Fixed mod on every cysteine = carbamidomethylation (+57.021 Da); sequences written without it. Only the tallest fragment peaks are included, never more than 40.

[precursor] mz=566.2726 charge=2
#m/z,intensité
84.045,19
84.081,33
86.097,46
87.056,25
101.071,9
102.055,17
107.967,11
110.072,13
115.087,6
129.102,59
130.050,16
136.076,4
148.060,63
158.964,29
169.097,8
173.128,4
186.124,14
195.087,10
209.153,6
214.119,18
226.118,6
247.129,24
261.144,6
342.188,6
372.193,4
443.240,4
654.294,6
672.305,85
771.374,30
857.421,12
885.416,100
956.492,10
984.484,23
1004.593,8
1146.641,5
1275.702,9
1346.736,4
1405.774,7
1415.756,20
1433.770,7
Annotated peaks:
* 148.06 = y1 +E
* 247.13 = y2 +V
* 342.19 = b3 +RGQ
* 443.24 = b4 +T
* 672.31 = b7 +GGD
* 771.37 = b8 +V
* 885.42 = b9 +N
* 984.48 = b10 +V
* 130.05 = y1-18
* 654.29 = b7-18
* 857.42 = a9
* 956.49 = a10
* 186.12 = internal-VN-28
* 214.12 = internal-VN
* 84.05 = imm E-18
* 87.06 = imm N
* 101.07 = imm Q
* 102.06 = imm E
Best candidate: RGQTGGDVNVE [99%]
Mods: none
Chemical formula: C44H74N16O19
Calculated monoisotopic mass: 1130.5316 Da
From protein: Keratin, type I cytoskeletal 16 (KRT16, P08779)
Position in protein: 263-273
Species: Homo sapiens

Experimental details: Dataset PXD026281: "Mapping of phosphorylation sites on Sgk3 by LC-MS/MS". The sample analysed here came from Homo sapiens. The study maps phosphorylation sites on recombinant human Sgk3 kinase purified from two expression hosts, insect Sf9 cells and human HEK 293T cells, to check stimulation loop, turn motif and hydrophobic motif phosphorylation. Each purified protein was digested with GluC and analysed by LC-MS/MS. Recorded for this sample: strain: HEK 293T cells (expression host); material: purified recombinant Sgk3 protein; extract: GluC digest. Cleaved with Glu-C. The instrument in this experiment was Q Exactive. Fragments with a clear isotope pattern were recalculated as singly charged ions.